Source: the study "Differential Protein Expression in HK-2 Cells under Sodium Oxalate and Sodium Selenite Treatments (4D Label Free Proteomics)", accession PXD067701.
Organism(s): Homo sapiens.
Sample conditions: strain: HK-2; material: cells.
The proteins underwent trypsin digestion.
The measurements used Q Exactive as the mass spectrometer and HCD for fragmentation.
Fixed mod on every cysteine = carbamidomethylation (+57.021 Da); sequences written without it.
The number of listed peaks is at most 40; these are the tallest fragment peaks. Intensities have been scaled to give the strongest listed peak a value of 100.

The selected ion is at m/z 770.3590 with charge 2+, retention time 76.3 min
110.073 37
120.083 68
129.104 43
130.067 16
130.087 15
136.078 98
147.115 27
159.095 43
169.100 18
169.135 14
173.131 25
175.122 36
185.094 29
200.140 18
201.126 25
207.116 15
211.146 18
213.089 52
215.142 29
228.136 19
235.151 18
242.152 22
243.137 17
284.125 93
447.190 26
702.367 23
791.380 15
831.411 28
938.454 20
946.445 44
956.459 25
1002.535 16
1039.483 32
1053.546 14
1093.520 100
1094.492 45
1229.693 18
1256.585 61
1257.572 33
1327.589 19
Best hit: DPAYFDENWLNR
Certainty: 0.99
Modified residues: none
Chemical formula: C70H94N18O22
Cleavages seen: 7 of 11
Taxon: Homo sapiens
Measured neutral mass: 1538.703 Da
Specificity: one end was not made by the enzyme
Fragment assignments: {"120.083": "immonium F", "136.078": "immonium Y", "159.095": "immonium W", "169.100": "PA internal", "175.122": "y1", "185.094": "a2", "200.140": "LN-CO internal", "213.089": "b2", "228.136": "LN internal", "284.125": "b3", "447.190": "b4", "702.367": "y5", "831.411": "y6", "946.445": "y7", "1093.520": "y8", "1256.585": "y9", "1327.589": "y10"}